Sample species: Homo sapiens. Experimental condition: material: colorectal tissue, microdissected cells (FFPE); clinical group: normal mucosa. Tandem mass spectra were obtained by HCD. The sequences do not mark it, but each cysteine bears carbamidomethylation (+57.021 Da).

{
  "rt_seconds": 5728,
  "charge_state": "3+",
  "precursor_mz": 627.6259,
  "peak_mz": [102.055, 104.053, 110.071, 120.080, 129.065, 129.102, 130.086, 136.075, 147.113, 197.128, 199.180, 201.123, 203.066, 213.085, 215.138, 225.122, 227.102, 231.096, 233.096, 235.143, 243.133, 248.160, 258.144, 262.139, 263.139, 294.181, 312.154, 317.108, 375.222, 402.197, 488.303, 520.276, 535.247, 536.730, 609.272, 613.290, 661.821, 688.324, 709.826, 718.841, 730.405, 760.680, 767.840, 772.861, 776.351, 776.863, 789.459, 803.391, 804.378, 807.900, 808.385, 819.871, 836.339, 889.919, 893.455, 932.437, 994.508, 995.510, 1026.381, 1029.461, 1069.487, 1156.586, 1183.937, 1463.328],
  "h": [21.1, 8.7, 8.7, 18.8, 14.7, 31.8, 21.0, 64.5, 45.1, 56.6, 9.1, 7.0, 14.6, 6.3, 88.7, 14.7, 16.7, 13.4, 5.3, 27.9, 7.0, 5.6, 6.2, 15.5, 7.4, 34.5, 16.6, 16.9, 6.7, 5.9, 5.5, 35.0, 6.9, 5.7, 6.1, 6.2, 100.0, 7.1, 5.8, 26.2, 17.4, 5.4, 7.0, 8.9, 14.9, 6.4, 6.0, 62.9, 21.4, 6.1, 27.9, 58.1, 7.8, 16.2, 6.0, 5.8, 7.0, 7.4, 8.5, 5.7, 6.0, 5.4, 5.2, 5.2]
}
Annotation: 147.113 is y1; 294.181 is y2; 520.276 is y4; 803.391 is y7; 402.197 is y7^2+; 932.437 is y8; 1069.487 is y9; 535.247 is y9^2+; 613.290 is y11^2+; 661.821 is y12^2+; 718.841 is y13^2+; 776.351 is y14^2+; 819.871 is y15^2+; 243.133 is b2; 129.102 is y1-H2O; 130.086 is y1-NH3; 688.324 is y6-H2O; 709.826 is y13-H2O^2+; 767.840 is y14-NH3^2+; 225.122 is b2-H2O; 312.154 is b3-H2O; 102.055 is a1; 215.138 is a2; 201.123 is int. IS; 203.066 is int. SD; 227.102 is int. EP; 317.108 is int. SDN; 110.071 is imm(H); 120.080 is imm(F)
Possible sequences:
#1 EISDNPGVHEPGEPEFK	uncertain, 60%
#2 ELSDNPGVHEPGEPEFK	outside chance, 35%
The sequence fits with Ile and with Leu.
Precursor neutral mass: 1879.856 Da